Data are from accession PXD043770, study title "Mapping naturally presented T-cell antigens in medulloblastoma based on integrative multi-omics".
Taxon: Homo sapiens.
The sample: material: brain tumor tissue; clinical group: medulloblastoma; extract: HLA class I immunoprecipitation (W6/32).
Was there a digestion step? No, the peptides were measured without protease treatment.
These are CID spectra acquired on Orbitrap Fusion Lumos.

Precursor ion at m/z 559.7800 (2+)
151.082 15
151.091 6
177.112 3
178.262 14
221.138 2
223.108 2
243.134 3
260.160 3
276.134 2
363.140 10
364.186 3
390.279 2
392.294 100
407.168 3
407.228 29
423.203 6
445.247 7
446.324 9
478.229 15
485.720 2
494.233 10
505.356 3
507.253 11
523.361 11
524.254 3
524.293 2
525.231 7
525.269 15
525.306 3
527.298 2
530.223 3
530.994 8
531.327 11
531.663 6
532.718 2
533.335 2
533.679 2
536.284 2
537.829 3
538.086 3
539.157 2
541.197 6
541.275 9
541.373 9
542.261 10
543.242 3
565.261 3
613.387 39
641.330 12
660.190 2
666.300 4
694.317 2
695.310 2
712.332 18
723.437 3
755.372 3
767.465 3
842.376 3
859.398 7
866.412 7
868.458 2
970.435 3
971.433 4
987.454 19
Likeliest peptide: SYLNSFFQL
P(correct): 0.99
Formula: C54H75N11O15
Share of listed intensity explained: 26%
Protein: Zinc finger CCHC domain-containing protein 24 (ZCCHC24, Q8N2G6)
Location: 70-78
Species: Homo sapiens
Assigned peaks:
223.108 → a2
243.134 → y2-17
260.160 → y2
364.186 → b3
407.228 → y3
423.203 → FFQ internal
478.229 → b4
536.284 → y4-18
565.261 → b5
641.330 → y5
694.317 → b6-18
712.332 → b6
755.372 → y6
842.376 → b7-17
859.398 → b7
868.458 → y7
970.435 → b8-17
987.454 → b8